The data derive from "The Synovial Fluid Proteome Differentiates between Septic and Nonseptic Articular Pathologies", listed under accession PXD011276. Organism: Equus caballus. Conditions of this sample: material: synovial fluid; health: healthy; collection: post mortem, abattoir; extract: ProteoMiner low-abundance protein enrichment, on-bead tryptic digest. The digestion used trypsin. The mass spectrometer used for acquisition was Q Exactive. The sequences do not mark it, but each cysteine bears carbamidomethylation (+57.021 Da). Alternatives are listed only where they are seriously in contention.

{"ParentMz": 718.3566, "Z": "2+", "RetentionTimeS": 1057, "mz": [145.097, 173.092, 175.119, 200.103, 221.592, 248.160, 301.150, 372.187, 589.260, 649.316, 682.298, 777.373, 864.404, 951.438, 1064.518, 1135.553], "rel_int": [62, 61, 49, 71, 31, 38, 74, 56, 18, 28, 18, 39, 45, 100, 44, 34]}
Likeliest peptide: TAQALSSGAGSQETK
Match probability: 99%
Also possible: none
Mods: none
Elemental formula: C57H98N18O25
Theoretical neutral mass: 1434.6951 Da
Precursor error: +2.5 ppm
Explained intensity: 85%
Bonds covered: 8 of 14
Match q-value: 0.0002
Species: Equus caballus
Measured neutral mass: 1434.699 Da
Residues the ladder does not order: T1-A2, G8-A9, G10-E13, T14-K15
Matched peaks:
145.097 → a2
173.092 → b2
200.103 → internal AQ
248.160 → y2
301.150 → b3
372.187 → b4
649.316 → y6
777.373 → y8
864.404 → y9
951.438 → y10
1064.518 → y11
1135.553 → y12